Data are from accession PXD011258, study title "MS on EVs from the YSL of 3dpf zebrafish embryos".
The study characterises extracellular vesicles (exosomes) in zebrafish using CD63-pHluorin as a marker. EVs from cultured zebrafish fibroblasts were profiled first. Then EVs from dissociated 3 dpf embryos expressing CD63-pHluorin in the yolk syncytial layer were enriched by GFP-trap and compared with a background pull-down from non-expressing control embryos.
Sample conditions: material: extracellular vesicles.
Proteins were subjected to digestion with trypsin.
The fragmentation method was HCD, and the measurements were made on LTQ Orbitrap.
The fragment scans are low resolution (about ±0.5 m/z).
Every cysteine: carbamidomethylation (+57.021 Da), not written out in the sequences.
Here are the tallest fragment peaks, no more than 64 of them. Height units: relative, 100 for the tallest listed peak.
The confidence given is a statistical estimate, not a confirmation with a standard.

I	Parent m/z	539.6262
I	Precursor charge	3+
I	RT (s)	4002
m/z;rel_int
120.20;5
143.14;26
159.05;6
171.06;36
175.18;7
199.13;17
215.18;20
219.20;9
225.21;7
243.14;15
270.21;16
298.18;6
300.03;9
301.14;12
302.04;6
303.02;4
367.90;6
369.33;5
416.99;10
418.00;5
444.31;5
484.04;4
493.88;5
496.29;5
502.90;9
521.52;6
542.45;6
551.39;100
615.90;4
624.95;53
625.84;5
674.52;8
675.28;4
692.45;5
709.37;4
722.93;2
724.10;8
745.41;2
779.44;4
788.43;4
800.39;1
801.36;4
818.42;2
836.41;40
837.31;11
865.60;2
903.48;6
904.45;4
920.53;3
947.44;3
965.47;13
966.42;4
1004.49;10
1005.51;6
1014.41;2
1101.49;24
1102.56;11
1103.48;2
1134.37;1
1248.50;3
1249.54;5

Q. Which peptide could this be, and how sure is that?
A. AVVVFPTDENLKER, confident, 99%

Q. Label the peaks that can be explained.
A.
175.18 → y1
788.43 → y6
903.48 → y7
1004.49 → y8
502.90 → y8++
1101.49 → y9
551.39 → y9++
1248.50 → y10
624.95 → y10++
416.99 → y10+++
674.52 → y11++
724.10 → y12++
171.06 → b2
270.21 → b3
369.33 → b4
493.88 → y8-H2O++
542.45 → y9-H2O++
615.90 → y10-H2O++
143.14 → a2
120.20 → imm(F)
904.45 → y7 isotope
1005.51 → y8 isotope
1102.56 → y9 isotope

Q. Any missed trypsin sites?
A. After K12; 1 in total.

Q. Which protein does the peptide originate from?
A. Heterogeneous nuclear ribonucleoprotein U (hnrnpub, Q5RHQ7), residues 520 to 533.